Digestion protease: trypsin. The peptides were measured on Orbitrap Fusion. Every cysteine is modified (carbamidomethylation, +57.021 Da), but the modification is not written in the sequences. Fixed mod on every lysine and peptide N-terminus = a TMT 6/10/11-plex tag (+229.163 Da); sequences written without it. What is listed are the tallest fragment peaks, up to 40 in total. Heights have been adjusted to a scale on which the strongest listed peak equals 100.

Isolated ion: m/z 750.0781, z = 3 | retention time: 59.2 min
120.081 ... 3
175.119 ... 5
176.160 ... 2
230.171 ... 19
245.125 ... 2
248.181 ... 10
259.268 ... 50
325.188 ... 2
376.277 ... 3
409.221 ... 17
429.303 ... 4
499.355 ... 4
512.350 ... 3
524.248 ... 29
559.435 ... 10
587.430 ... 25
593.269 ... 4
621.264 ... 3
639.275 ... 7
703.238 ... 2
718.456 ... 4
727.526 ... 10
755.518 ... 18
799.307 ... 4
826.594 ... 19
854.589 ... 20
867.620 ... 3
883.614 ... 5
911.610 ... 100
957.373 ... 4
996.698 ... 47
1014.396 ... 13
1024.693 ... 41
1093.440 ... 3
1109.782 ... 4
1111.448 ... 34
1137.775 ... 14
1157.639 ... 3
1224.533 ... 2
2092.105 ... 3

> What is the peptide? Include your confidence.
KPAVGILPGGTCN[Deamidated]DFSR (confidence 0.99)

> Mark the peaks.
[(120.081, "immonium F"), (175.119, "y1"), (230.171, "cleaved tag"), (245.125, "y2-NH3"), (325.188, "internal PAVG"), (409.221, "y3"), (524.248, "y4"), (559.435, "a1"), (587.430, "b1"), (621.264, "y5-H2O"), (639.275, "y5"), (727.526, "a3"), (755.518, "b3"), (799.307, "y6"), (826.594, "a4"), (854.589, "b4"), (883.614, "a5"), (911.610, "b5"), (957.373, "y8"), (996.698, "a6"), (1014.396, "y9"), (1024.693, "b6"), (1093.440, "y10-H2O"), (1109.782, "a7"), (1111.448, "y10"), (1137.775, "b7"), (1224.533, "y11")]